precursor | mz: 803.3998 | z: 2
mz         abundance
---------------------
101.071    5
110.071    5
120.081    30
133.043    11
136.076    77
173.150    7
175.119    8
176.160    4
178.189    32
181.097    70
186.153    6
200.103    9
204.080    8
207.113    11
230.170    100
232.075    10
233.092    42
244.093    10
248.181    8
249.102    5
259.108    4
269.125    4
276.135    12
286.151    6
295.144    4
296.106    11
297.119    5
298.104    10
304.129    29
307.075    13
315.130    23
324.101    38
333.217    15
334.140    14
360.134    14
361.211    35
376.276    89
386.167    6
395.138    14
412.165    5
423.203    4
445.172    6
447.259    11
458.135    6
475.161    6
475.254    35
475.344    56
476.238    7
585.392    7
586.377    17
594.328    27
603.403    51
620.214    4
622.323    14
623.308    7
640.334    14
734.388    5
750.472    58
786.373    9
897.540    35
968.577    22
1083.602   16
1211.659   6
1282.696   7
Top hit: YC[Carbamidomethyl]AQDAFFQVK[TMT6plex] (high, 99%)
Formula: C71[13C]4H109N16[15N]O20S; Monoisotopic mass: 1604.7860 Da; Error: -0.6 ppm; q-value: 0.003; Protein match: Delta(3,5)-Delta(2,4)-dienoyl-CoA isomerase, mitochondrial (ECH1, Q13011); Order not shown by the fragments: Y1-C2
Ions assigned: tag ion = 230.170; y1 = 376.276; Imm-Y = 136.076; y4 = 750.472; y2 = 475.344; y3 = 603.403; b2 = 324.101; y5 = 897.540; Imm-F = 120.081; int(AQD) = 315.130; y6 = 968.577; y3-NH3 = 586.377; y7 = 1083.602; int(C[Carbamidomethyl]AQ) = 360.134; b3 = 395.138; int(DAF) = 334.140; int(FQ) = 276.135; Imm-C(cam) = 133.043; a2 = 296.106; int(C[Carbamidomethyl]A) = 232.075; int(QD) = 244.093; int(AQ) = 200.103; int(C[Carbamidomethyl]A-CO) = 204.080; y9 = 1282.696; y3-H2O = 585.392; int(C[Carbamidomethyl]AQD) = 475.161; y8 = 1211.659; int(AQDA) = 386.167; Imm-Q = 101.071; b5-H2O = 620.214; int(FF) = 295.144; int(FFQ) = 423.203

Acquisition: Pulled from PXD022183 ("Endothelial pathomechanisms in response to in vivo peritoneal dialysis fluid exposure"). The origin of the sample is Homo sapiens. The study examines how exposure to conventional glucose-based peritoneal dialysis fluid changes the proteome of peritoneal vascular endothelium. Omental arterioles were micro-dissected from biopsies of children on peritoneal dialysis and of age-matched controls with normal renal function, then compared by TMT multiplexed proteomics; a parallel in vitro endothelial cell model tested dialysis fluid with and without alanyl-glutamine. Proteins were digested with trypsin. Tandem mass spectra were obtained on Q Exactive by means of HCD fragmentation.